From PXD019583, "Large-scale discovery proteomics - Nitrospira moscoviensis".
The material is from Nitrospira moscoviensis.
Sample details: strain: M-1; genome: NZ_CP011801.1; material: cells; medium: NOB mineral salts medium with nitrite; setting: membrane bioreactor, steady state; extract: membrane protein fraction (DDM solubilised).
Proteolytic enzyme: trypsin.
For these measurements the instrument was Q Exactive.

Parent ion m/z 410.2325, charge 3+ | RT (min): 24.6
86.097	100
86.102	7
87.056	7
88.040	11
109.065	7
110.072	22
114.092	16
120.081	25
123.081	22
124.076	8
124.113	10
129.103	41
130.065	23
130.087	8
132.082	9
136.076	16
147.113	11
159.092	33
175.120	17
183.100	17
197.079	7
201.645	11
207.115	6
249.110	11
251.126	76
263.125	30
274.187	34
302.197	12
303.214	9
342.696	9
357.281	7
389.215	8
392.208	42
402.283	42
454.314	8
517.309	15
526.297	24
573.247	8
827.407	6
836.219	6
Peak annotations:
86.097: imm L/I
402.283: y3
129.103: y1-H2O
159.092: imm W
526.297: b4
114.092: a1
517.309: y4
147.113: y1
88.040: imm D
201.645: y3^2
303.214: y2
130.087: y1-NH3
573.247: internal RDWD
827.407: b6
Rank 1: [Formyl]-LLRDWDVRK
Confidence: likely, 80%
Runners-up: something unlisted (long shot, 20%)